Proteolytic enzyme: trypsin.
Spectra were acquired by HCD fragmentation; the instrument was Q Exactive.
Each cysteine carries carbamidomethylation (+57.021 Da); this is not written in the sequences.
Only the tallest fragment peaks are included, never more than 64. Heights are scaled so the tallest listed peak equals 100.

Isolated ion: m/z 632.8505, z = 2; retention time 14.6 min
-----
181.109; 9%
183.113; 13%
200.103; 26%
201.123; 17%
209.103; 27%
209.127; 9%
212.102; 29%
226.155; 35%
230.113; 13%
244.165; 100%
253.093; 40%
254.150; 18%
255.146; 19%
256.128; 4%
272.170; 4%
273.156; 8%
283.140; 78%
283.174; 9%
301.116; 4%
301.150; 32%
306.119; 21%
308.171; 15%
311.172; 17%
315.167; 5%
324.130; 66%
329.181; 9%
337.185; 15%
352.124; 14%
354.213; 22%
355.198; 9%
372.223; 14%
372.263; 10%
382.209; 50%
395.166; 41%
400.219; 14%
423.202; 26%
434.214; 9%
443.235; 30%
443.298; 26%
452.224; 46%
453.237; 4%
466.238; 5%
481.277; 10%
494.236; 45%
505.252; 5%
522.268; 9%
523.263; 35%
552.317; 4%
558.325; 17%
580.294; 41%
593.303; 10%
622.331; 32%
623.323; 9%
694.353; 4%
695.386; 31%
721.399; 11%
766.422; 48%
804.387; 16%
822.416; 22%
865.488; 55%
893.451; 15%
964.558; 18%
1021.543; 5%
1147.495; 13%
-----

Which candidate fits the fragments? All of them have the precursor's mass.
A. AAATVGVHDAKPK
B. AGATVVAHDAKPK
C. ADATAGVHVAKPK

B; AGATVVAHDAKPK. Matched b and y ions per candidate: 9 for A, 14 for B and 6 for C.

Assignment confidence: 90%
Peaks accounted for:
| m/z | ion |
|---|---|
| 244.165 | y(2) |
| 372.263 | y(3) |
| 443.298 | y(4) |
| 558.325 | y(5) |
| 695.386 | y(6) |
| 766.422 | y(7) |
| 865.488 | y(8) |
| 964.558 | y(9) |
| 200.103 | b(3) |
| 301.150 | b(4) |
| 400.219 | b(5) |
| 822.416 | b(9) |
| 893.451 | b(10) |
| 1021.543 | b(11) |
| 226.155 | y(2)-H2O |
| 283.140 | b(4)-H2O |
| 382.209 | b(5)-H2O |
| 481.277 | b(6)-H2O |
| 552.317 | b(7)-H2O |
| 273.156 | a(4) |
| 372.223 | a(5) |
| 181.109 | AH-CO internal |
| 183.113 | TV-H2O internal |
| 201.123 | TV internal |
| 209.103 | AH internal |
| 212.102 | GAT-H2O internal |
| 230.113 | GAT internal |
| 253.093 | HD internal |
| 308.171 | VAH internal |
| 315.167 | DAK internal |
| 324.130 | AHD internal |
| 329.181 | GATV internal |
| 395.166 | AHDA internal |
| 423.202 | VAHD internal |
| 452.224 | HDAK internal |